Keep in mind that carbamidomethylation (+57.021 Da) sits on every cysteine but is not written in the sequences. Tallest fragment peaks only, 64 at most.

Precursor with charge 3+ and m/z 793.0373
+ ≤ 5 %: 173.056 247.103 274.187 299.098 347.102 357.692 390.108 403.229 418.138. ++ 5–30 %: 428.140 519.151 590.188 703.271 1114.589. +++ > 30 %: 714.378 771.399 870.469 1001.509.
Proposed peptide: [+43.0058]-EGCEAIVDTGTSLMVGPVDEVR, probability 0.90
Calculated mass: 2376.0937 Da
Precursor error: -1.5 ppm
Explained intensity: 97%
Bond coverage: 12 of 21
Protein match: Cathepsin D (CTSD, P07339)
Position in protein: 288-309
Taxon: Homo sapiens
Ion assignments: [(173.056, "b1"), (274.187, "y2"), (347.102, "internal-GCE"), (357.692, "y6++"), (390.108, "b3"), (403.229, "y3"), (418.138, "internal-GCEA"), (519.151, "b4"), (590.188, "b5"), (703.271, "b6"), (714.378, "y6"), (771.399, "y7"), (870.469, "y8"), (1001.509, "y9"), (1114.589, "y10")]

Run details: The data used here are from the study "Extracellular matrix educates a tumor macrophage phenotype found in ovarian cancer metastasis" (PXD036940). Species sampled: Homo sapiens. Conditions of this sample: clinical group: ovarian cancer metastasis; extract: ECM enrichment, urea solubilization, trypsin digest. Protein cleavage by trypsin. The peptides were measured on Q Exactive.